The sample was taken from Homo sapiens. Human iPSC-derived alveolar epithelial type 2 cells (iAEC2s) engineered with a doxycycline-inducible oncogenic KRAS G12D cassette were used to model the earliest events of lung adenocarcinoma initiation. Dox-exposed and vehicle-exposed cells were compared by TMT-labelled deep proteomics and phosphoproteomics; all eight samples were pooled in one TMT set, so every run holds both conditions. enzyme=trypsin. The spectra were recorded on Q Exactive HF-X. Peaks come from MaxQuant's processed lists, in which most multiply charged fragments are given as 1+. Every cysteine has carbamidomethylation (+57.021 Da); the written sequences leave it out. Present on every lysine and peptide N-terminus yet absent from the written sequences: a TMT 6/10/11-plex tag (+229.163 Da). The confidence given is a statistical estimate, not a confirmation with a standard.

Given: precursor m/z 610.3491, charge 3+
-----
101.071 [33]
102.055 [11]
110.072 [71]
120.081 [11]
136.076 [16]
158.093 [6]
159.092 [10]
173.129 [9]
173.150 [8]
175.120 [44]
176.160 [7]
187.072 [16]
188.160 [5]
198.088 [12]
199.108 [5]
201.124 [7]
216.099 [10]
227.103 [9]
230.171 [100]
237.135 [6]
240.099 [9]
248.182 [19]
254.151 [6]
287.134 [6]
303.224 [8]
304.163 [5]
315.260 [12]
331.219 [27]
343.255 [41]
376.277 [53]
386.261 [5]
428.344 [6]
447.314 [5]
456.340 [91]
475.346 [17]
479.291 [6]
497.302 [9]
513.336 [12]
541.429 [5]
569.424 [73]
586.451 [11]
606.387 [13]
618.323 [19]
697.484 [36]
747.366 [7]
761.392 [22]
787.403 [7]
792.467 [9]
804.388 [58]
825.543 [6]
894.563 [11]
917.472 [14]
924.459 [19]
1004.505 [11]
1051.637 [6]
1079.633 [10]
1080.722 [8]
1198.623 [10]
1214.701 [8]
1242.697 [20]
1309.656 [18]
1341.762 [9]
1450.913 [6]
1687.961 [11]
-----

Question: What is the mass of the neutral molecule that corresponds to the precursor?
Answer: Computed: 1828.025 Da. Method: (m/z − 1.00728) × 3.

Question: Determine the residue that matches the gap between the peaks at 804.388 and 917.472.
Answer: Delta = 113.084; match: leucine or isoleucine (L/I) (residue mass 113.084).

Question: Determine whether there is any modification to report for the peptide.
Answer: No, there is none to report.

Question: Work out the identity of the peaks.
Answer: [(175.12, "y1 +R"), (304.16, "y2 +E"), (618.32, "y5 +TNV"), (747.37, "y6 +E"), (804.39, "y7 +G"), (917.47, "y8 +I"), (1004.51, "y9 +S"), (343.26, "b1 +L"), (456.34, "b2 +L"), (569.42, "b3 +L"), (697.48, "b4 +Q"), (825.54, "b5 +Q"), (158.09, "y1-NH3"), (287.13, "y2-NH3"), (894.56, "b6-H2O"), (315.26, "a1"), (428.34, "a2"), (541.43, "a3"), (101.07, "imm Q"), (102.06, "imm E"), (230.17, "whole tag")]

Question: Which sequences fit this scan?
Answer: LLLQQSIGETNVER
Match probability: 99%

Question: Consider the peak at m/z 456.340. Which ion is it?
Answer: Assignment for m/z 456.340: b2, i.e. the first 2 residues (LL), charge 1+.